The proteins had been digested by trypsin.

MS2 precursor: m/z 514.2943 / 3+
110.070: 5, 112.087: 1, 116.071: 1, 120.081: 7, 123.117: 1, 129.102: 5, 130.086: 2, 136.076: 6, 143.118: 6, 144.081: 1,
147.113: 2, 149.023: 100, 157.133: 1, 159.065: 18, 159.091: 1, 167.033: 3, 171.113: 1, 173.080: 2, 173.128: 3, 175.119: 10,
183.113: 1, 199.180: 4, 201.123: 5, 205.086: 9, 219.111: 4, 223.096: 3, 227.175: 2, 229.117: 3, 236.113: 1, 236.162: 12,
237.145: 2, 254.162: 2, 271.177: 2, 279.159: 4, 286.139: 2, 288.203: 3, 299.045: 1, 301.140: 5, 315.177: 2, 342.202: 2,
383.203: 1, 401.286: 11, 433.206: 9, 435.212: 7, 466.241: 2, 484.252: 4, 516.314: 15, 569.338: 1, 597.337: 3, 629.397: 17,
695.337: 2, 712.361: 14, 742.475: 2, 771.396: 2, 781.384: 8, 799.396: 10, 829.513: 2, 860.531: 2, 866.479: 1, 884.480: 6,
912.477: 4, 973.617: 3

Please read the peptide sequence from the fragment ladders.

The neutral mass calculated from the precursor m/z 514.2943 and charge 3+ is 1539.861 Da.

Reading from the C-terminal end, the y series starts at water plus a proton (19.018):
y1 175.119: +156.101 = R
y2 288.203: +113.084 = L/I
y3 401.286: +113.083 = L/I
y4 516.314: +115.028 = D
y5 629.397: +113.083 = L/I
y6 742.475: +113.078 = L/I
y7 829.513: +87.038 = S
The gap from the last y ion to the whole peptide (MH+) is 711.36, which corresponds to a gap of unknown composition

The b series is read from the N-terminus and starts from a proton (1.007):
b2 254.162: +253.155 = a gap consistent with P + R
b3 383.203: +129.041 = E
b4 484.252: +101.049 = T
b5 597.337: +113.085 = L/I
b6 712.361: +115.024 = D
b7 799.396: +87.035 = S
b8 912.477: +113.081 = L/I

Putting the steps together: [253.155]ETLDSLLDLLR. This is not a full sequence. L is written for L/I.

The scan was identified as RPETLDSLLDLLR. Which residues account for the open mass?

RP weighs 253.154, for the gap of 253.155.
Its calculated mass is 1539.862 Da, and the precursor gives 1539.861.

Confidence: very strong
Ions assigned:
112.087 → Imm-R-NH3
175.119 → y1
254.162 → b2
271.177 → y2-NH3
288.203 → y2
342.202 → int LLD
383.203 → b3
401.286 → y3
466.241 → b4-H2O
484.252 → b4
516.314 → y4
569.338 → a5
597.337 → b5
629.397 → y5
695.337 → b6-NH3
712.361 → b6
742.475 → y6
771.396 → a7
781.384 → b7-H2O
799.396 → b7
829.513 → y7
884.480 → a8
912.477 → b8